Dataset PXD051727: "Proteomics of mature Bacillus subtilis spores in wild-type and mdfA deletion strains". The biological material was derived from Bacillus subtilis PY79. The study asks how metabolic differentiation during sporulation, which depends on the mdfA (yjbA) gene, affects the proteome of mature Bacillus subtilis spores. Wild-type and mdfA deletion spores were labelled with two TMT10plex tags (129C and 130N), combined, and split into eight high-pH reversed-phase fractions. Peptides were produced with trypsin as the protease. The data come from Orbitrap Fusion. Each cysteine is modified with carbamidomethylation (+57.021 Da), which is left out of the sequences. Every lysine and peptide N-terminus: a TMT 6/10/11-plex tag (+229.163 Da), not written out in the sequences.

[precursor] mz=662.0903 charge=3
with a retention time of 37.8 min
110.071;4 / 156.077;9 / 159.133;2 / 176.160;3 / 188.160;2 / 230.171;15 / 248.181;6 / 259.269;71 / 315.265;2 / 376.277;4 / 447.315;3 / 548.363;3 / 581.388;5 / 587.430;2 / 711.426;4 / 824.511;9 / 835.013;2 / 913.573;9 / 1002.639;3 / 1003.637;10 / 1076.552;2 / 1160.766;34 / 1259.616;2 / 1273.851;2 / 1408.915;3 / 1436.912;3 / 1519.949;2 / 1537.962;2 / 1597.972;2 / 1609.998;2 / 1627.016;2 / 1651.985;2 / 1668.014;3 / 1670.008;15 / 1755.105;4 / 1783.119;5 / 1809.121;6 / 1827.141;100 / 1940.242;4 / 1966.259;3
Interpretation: KKTDIYTAK (firm)
Modifications: only the fixed ones
Precursor mass error: -2.5 ppm
Explained intensity: 23%
Bond coverage: 6 of 8
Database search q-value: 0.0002
Protein match: Putative lipoprotein YvcA (yvcA, O06965)
Residues the ladder does not order: K2-D4
Matched peaks: y1+ (376.277), y2+ (447.315), y3+ (548.363), y4+ (711.426), y5+ (824.511), b1+ (587.430), b4+ (1160.766), b5+ (1273.851), b6+ (1436.912), b7+ (1537.962), b7-H2O+ (1519.949), a6+ (1408.915), whole tag (230.171)